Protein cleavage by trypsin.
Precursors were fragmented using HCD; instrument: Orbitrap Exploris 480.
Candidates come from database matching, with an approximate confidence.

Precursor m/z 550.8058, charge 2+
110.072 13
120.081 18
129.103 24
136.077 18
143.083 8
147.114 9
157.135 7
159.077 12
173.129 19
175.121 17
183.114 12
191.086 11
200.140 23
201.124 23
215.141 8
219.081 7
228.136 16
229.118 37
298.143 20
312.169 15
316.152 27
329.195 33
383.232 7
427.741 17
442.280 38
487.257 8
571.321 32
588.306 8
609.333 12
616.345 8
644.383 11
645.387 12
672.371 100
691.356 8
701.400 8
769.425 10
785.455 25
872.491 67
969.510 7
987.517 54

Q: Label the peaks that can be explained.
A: {"y1": 175.121, "y3": 329.195, "y4": 442.280, "y5": 571.321, "y6": 672.371, "y7": 785.455, "y8": 872.491, "y9": 987.517, "b2": 229.118, "b3": 316.152, "y3-NH3": 312.169, "y8-H2O++": 427.741, "y9-H2O": 969.510, "b3-H2O": 298.143, "a2": 201.124, "internal LT": 215.141}

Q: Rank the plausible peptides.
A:
#1 IDSLTELPGR (99%)

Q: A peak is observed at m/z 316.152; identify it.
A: m/z 316.152: b3, the first 3 residues (IDS), charge 1+.